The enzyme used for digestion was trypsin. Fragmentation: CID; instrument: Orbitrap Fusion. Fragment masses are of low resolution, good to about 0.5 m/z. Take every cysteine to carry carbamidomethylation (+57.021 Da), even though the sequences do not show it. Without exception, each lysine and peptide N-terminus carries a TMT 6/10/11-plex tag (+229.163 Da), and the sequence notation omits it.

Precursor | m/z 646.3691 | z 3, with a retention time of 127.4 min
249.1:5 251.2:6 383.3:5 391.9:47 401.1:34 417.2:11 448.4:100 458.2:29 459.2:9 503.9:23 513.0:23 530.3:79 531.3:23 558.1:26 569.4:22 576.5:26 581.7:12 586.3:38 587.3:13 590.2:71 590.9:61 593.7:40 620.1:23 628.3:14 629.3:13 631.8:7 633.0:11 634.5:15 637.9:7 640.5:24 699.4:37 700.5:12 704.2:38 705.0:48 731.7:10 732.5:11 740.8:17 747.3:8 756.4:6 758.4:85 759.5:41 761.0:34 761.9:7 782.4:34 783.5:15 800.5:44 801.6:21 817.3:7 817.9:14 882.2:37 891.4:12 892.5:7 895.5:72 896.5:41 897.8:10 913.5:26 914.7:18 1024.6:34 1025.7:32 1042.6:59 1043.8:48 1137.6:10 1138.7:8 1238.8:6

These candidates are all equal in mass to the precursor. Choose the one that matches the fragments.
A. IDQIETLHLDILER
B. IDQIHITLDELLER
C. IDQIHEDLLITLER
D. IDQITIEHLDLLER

Answer: D
Compare the matched b and y ions: 17 for A, 12 for B, 11 for C and 23 for D.

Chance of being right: 0.99
Assignments:
| m/z | ion |
|---|---|
| 417.2 | y3 |
| 448.4 | y7^2+ |
| 458.2 | b2 |
| 459.2 | b2 13C |
| 503.9 | y8-H2O^2+ |
| 513.0 | y8^2+ or b7-H2O^2+ |
| 530.3 | y4 |
| 531.3 | y4 13C |
| 569.4 | y9^2+ |
| 586.3 | b3 |
| 587.3 | b3 13C |
| 590.2 | b8^2+ |
| 620.1 | y10^2+ |
| 628.3 | y5-NH3 |
| 637.9 | b9-H2O^2+ |
| 640.5 | precursor-H2O^3+ |
| 699.4 | b4 |
| 700.5 | b4 13C |
| 704.2 | b10^2+ |
| 740.8 | y12^2+ |
| 758.4 | y6 |
| 759.5 | y6 13C |
| 761.0 | b11^2+ |
| 782.4 | b5-H2O |
| 783.5 | b5-H2O 13C |
| 800.5 | b5 |
| 801.6 | b5 13C |
| 817.9 | b12^2+ |
| 882.2 | b13^2+ |
| 895.5 | y7 |
| 896.5 | y7 13C |
| 913.5 | b6 |
| 1024.6 | y8 |
| 1042.6 | b7 |
| 1043.8 | b7 13C |
| 1137.6 | y9 |
| 1138.7 | y9 13C |
| 1238.8 | y10 |